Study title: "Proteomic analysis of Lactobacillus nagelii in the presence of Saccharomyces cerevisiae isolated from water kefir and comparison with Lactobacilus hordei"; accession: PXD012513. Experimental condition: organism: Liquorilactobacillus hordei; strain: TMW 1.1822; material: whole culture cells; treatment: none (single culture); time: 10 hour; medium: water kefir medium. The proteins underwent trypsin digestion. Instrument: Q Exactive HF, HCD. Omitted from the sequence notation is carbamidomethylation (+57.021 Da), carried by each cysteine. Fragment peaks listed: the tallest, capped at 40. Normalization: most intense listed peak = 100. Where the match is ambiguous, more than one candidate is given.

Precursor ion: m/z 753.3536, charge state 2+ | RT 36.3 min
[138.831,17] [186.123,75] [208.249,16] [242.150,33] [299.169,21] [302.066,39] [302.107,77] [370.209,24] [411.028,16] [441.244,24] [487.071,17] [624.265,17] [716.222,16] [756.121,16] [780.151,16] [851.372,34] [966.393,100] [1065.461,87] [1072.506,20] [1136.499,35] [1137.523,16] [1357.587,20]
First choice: AGIQAVDSGQM(ox)EGAR
Confidence: 0.90
Elemental formula: C59H100N20O24S; Monoisotopic mass: 1504.6940 Da; Precursor mass error: -0.9 ppm; Bond coverage: 5 of 14; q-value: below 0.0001; From protein: Glutamine ABC transporter permease (BSQ49_01045, A0A3S6QM16); Residues: 106-120; Species: Liquorilactobacillus hordei; Stretches of unproven order: A1-I3, S8-R15
Ions assigned:
b3+	242.15
internal-GIQ	299.17
b4+	370.21
b5+	441.24
y12-NH3++	624.27
y8+	851.37
y9+	966.39
y10+	1065.46
y11-CH4SO+	1072.51
y11+	1136.50